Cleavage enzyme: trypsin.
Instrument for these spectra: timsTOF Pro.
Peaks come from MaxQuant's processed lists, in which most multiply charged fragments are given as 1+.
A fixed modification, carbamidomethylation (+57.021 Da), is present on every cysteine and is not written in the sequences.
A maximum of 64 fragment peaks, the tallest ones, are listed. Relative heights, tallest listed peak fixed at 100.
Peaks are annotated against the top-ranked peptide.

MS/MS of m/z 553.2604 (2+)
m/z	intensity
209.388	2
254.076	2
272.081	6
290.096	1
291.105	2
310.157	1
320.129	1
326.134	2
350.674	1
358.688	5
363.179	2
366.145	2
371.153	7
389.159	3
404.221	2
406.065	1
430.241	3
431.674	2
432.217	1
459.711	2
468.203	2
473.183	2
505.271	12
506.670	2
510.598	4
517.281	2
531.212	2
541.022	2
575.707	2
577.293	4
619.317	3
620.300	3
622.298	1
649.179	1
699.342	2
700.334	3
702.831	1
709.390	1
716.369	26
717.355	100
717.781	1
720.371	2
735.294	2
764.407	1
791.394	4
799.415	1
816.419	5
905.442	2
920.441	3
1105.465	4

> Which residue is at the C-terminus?
Arginine [R].

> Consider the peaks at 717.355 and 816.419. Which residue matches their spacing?
The two peaks differ by 99.064; this matches valine (V), residue mass 99.068.

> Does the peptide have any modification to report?
Yes, this peptide carries deamidation on N6.

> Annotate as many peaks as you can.
y4 404.221; y5 505.271; y6 620.300; y7 717.355; y8 816.419; b3 290.096; b4 389.159; y7-18 699.342; y7-17 700.334; b4-18 371.153; b5-18 468.203

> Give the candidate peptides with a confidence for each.
1. DSSVPN[+0.9840]TGTAR (98%)